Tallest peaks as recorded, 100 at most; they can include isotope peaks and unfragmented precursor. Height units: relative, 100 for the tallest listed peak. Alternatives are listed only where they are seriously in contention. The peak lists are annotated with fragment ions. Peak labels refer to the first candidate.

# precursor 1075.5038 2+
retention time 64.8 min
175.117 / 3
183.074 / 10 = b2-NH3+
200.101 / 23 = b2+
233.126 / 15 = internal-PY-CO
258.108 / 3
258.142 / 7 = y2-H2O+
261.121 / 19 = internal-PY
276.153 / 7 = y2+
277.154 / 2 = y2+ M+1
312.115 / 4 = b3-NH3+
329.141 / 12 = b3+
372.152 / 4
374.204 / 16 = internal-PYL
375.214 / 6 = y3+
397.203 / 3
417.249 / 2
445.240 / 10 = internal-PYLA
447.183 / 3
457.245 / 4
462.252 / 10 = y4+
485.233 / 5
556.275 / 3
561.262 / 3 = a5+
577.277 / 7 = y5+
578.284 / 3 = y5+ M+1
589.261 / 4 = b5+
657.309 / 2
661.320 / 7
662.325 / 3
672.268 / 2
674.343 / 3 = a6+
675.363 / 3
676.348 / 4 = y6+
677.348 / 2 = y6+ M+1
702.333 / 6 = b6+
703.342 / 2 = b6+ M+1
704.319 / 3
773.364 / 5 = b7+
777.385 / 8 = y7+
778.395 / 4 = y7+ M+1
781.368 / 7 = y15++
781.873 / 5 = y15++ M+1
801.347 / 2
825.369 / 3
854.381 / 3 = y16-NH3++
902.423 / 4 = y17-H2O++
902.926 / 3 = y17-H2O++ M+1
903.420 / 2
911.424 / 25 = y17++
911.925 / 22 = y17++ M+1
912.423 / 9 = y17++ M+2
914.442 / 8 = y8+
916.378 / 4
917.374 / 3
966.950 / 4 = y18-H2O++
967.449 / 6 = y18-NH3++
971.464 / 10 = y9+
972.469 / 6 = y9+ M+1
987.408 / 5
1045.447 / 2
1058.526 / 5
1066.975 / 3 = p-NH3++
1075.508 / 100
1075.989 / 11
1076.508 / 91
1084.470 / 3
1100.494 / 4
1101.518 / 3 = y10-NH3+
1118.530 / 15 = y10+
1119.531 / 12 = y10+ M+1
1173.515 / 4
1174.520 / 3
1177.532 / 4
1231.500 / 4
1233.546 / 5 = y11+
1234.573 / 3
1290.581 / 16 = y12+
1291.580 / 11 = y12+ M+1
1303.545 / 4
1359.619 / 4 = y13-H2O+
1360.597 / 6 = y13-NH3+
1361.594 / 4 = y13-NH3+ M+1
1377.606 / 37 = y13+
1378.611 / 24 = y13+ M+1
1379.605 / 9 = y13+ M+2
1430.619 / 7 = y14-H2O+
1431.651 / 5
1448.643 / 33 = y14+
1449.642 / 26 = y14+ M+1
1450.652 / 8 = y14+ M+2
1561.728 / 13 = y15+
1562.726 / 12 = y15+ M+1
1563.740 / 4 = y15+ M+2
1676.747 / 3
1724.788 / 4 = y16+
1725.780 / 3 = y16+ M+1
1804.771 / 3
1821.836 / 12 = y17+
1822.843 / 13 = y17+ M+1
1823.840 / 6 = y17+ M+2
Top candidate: AQEPYLASGDFGHTVDSVEK
Estimated confidence: very strong, 99%
Modified residues: none
Elemental formula: C94H140N24O34
Share of listed intensity explained: 65%
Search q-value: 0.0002
Taxon: Homo sapiens
Measured neutral mass: 2148.993 Da
Cleavage: one end was not made by the enzyme
Residues whose order the peaks leave open: A1-Q2, E19-K20

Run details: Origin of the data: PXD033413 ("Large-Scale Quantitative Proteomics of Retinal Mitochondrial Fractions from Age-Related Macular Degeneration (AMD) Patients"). The sample under study is from Homo sapiens. Experimental condition: material: retinal pigment epithelium, organelle-enriched fraction; clinical group: early AMD (Minnesota Grading System stage 2). The proteins had been digested by trypsin. Spectra were acquired on Orbitrap Fusion Lumos.